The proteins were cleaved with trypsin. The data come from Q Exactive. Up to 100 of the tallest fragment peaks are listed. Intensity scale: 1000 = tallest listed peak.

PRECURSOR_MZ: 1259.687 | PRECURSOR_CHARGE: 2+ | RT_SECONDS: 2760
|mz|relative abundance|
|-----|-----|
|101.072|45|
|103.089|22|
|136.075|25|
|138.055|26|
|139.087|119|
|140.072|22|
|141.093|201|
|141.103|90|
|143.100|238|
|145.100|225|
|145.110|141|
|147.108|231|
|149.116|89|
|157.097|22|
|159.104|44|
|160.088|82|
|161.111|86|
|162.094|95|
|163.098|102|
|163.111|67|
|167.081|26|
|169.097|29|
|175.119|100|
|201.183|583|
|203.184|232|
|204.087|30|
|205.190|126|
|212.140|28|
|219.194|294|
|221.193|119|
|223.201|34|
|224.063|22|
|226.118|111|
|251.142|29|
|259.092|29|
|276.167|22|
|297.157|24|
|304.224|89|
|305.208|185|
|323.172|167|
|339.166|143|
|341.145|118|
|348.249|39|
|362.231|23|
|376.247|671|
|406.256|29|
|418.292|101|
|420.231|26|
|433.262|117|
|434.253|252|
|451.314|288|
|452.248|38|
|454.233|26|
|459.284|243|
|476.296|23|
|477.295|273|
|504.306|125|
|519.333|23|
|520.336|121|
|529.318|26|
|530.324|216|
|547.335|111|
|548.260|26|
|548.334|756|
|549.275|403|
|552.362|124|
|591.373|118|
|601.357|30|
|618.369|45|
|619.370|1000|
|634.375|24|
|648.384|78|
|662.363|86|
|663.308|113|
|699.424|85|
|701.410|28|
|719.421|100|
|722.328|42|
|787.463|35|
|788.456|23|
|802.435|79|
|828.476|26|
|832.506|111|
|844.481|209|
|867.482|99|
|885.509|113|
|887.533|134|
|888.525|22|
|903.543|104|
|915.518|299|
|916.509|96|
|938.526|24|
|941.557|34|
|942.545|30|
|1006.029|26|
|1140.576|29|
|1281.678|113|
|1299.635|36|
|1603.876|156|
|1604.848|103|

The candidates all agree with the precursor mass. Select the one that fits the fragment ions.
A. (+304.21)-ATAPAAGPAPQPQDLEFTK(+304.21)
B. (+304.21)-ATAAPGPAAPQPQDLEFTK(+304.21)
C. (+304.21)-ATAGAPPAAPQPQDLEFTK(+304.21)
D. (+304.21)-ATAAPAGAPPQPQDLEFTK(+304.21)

D: (+304.21)-ATAAPAGAPPQPQDLEFTK(+304.21).

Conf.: very strong, 99%
Ion assignments: imm(Q) = 101.07; internal-PAG = 226.12; internal-APAG = 297.16; internal-PPQ = 323.17; internal-PQD = 341.15; a1 = 348.25; b1 = 376.25; y1 = 451.31; b2-H2O = 459.28; b2 = 477.30; a3 = 520.34; b3-H2O = 530.32; b3 = 548.33; y2 = 552.36; a4 = 591.37; b4-H2O = 601.36; b4 = 619.37; internal-PPQPQD = 663.31; y3 = 699.42; b6 = 787.46; y11^2 = 802.44; y4 = 828.48; b7 = 844.48; b8 = 915.52; y5 = 941.56; y8 = 1281.68; y11 = 1603.88